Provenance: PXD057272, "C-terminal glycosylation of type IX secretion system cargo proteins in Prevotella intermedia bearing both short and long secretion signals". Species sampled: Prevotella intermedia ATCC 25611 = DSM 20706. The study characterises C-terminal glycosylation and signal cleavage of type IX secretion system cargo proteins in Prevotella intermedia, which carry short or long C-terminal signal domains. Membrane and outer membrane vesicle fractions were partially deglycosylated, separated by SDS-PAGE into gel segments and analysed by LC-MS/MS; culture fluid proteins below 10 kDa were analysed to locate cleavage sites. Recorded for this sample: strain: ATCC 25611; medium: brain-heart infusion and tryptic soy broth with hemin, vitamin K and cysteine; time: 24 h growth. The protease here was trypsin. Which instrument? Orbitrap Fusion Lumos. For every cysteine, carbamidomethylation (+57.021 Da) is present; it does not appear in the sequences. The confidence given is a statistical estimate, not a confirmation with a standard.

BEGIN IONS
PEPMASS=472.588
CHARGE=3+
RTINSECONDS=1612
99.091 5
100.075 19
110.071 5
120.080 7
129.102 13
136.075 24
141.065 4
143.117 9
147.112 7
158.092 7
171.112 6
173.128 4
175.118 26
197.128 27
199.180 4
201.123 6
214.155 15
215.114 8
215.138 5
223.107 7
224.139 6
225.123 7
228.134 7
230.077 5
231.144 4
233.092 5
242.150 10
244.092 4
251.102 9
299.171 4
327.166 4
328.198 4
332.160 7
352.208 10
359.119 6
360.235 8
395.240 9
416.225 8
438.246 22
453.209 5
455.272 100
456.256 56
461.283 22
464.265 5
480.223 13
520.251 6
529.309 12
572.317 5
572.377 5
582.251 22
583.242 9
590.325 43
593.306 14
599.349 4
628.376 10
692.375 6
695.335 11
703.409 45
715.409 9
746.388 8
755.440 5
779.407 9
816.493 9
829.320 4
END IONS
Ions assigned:
y1 +R 175.118
y3 +GK 360.235
y4 +T 461.283
y4 2+ 231.144
y5 +E 590.325
y6 +I 703.409
y6 2+ 352.208
y7 +I 816.493
b2 +QL 242.150
y1-NH3 158.092
y5-H2O 572.317
y8-H2O 2+ 464.265
b2-H2O 224.139
b2-NH3 225.123
b4-H2O 453.209
b5-H2O 582.251
b6-H2O 695.335
a2 214.155
DNE internal 359.119
Proposed peptide: QLDNEIIETGKR (prob. 0.99)
Chemical formula: C59H102N18O22
Monoisotopic mass: 1414.7416 Da
Share of listed intensity explained: 34%
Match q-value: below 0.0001
From protein: Ribonuclease Y (rny, A0A2M8TSH2)
Location: 286-297
Precursor neutral mass: 1414.742 Da
Residues whose order the peaks leave open: Q1-L2, D3-E5, G10-K11
Probable second peptide in the scan: YSVLSAM[Oxidation]R, 2+, precursor 471.74. Ions: b2 251.102, y4 480.223, y5 593.306, y6 692.375, y7 779.407